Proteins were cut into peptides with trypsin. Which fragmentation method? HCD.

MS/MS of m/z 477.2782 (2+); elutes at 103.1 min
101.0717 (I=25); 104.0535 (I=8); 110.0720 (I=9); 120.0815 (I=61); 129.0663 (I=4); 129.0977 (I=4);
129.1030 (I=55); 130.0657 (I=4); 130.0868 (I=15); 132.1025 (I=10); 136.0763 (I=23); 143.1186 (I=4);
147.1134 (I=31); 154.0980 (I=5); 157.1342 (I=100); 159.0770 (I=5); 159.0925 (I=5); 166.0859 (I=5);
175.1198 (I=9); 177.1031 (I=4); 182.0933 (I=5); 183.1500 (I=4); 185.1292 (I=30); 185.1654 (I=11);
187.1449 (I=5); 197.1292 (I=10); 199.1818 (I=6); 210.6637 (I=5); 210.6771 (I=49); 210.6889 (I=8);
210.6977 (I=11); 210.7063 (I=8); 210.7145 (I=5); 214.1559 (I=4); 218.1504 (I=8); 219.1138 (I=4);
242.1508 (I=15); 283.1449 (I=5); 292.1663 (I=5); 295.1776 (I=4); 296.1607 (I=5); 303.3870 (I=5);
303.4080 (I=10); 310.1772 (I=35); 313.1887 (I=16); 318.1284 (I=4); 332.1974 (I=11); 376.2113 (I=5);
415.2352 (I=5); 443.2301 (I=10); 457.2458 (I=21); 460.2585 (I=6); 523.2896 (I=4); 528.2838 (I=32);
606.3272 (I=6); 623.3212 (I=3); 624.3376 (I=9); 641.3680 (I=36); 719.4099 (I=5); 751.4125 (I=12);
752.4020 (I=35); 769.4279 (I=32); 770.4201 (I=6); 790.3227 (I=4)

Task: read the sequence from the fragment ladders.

The precursor sits at m/z 477.2782 with charge 2+, so the neutral mass is 952.542 Da.

From the C-terminus, the y series, with water plus one proton (19.018) as its origin:
y1 147.1134: +128.0956 = K
y2 310.1772: +163.0638 = Y
y3 457.2458: +147.0686 = F
y4 528.2838: +71.0380 = A
y5 641.3680: +113.0842 = L/I
y6 769.4279: +128.0599 = Q
How far from the last y ion to MH+? 184.12 = a gap (could be A + L/I, in either order)

From the N-terminus, the b series, with one proton (1.007) as its origin:
b2 185.1292: +184.1219 = a gap (could be A + L/I, in either order)
b3 313.1887: +128.0595 = Q

Partial sequence: [184.1219 Da]QLAFYK. I and L are not distinguished.

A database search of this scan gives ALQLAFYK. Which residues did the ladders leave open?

184.1219: AL, 184.121 by calculation
Its calculated mass is 952.538 Da, and the precursor gives 952.542.

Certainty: firm, 99%
Matched peaks:
y1: 147.1134
y2: 310.1772
y3: 457.2458
y4: 528.2838
y5: 641.3680
y6: 769.4279
b2: 185.1292
b3: 313.1887
y1-H2O: 129.1030
y1-NH3: 130.0868
y2-H2O: 292.1663
y5-NH3: 624.3376
y6-NH3: 752.4020
b3-H2O: 295.1776
b3-NH3: 296.1607
a2: 157.1342
int(LQ-CO): 214.1559
int(AF): 219.1138
int(LQ): 242.1508
int(LAF): 332.1974
int(QLAF): 460.2585
imm Q: 101.0717
imm F: 120.0815
imm Y: 136.0763